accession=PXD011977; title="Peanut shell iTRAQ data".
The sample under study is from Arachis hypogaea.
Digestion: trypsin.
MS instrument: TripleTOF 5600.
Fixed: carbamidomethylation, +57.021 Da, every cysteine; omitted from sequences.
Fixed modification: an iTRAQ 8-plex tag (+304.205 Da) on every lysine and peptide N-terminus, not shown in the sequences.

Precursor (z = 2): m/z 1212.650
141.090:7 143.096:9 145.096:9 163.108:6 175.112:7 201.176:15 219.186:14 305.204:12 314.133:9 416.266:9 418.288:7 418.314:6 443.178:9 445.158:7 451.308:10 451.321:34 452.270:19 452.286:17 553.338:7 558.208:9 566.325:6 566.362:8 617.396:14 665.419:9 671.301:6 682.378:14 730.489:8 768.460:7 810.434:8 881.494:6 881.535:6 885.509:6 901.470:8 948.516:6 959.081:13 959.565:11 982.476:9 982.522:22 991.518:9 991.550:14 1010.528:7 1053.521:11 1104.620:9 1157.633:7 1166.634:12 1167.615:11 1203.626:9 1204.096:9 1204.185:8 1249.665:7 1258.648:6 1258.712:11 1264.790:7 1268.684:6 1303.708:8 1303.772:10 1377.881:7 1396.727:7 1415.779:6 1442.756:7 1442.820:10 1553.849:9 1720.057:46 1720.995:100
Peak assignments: 451.32 [y1] | 665.42 [y3] | 881.49 [y5] | 1010.53 [y6] | 1258.65 [y8] | 1442.76 [y10] | 452.29 [b1] | 553.34 [b2] | 682.38 [b3] | 810.43 [b4] | 982.48 [b6] | 1053.52 [b7] | 1249.67 [b9-H2O] | 1396.73 [b10-H2O] | 1203.63 [prec-H2O(2+)] | 1204.10 [prec-NH3(2+)]
Peptide call: FTEQGDALTFESEVDK [0.99]
Modified residues: only the fixed ones; Matched intensity: 22%; Neutral mass: 2423.285 Da